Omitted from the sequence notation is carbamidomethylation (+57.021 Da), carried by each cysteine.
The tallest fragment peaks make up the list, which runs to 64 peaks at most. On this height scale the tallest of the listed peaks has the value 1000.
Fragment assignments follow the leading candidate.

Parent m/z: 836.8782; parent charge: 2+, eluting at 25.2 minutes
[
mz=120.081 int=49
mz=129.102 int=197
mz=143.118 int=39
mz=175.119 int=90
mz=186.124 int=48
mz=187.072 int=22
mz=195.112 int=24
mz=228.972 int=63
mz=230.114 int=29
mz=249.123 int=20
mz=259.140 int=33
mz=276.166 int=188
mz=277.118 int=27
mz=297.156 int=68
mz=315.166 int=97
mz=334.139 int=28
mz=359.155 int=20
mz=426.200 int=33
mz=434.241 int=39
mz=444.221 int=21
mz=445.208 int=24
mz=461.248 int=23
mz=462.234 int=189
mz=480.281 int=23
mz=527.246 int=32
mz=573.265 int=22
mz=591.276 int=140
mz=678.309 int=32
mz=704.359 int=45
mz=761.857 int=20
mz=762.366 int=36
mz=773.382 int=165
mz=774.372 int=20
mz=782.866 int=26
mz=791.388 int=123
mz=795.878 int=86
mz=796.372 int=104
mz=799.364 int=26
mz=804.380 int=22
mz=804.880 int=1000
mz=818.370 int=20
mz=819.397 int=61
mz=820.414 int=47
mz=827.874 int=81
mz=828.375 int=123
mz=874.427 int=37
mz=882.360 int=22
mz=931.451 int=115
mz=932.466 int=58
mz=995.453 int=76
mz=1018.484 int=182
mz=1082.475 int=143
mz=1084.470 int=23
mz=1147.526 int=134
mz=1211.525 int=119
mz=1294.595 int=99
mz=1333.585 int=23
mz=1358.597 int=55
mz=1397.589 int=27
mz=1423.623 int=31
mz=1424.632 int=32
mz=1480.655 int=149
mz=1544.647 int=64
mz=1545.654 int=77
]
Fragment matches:
804.880  prec-CH4SO++
462.234  b4+
276.166  y2+
1018.484  y10-CH4SO+
773.382  y7-H2O+
1480.655  y14-CH4SO+
1082.475  b10+
591.276  b5+
1147.526  y11-CH4SO+
791.388  y7+
828.375  prec-H2O++ iso1
1211.525  b11+
931.451  y9-CH4SO+
1294.595  y12-CH4SO+
315.166  b3+
175.119  y1+
827.874  prec-H2O++
1545.654  y14+ iso1
995.453  y9+
297.156  b3-H2O+
1544.647  y14+
1358.597  y12+
120.081  immonium F
186.124  b2+
704.359  y6+
434.241  a4+
874.427  y8-CH4SO+
259.140  y2-NH3+
678.309  b6+
334.139  GEF internal
1397.589  b13+
277.118  EF internal
445.208  b4-NH3+
1333.585  b13-CH4SO+
882.360  b8+
187.072  GE internal
573.265  b5-H2O+
444.221  b4-H2O+
249.123  EF-CO internal
818.370  b8-CH4SO+
Top hit: KGEFESGM(+15.99)SLEGQ(+0.98)TR
Chance of being right: 0.80
Precursor neutral mass: 1671.742 Da

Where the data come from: Sample conditions: organism: Metallosphaera javensis; material: whole cells; treatment: none (host monoculture). Peptides were generated by digestion with trypsin. Measured on Orbitrap Exploris 480 (HCD).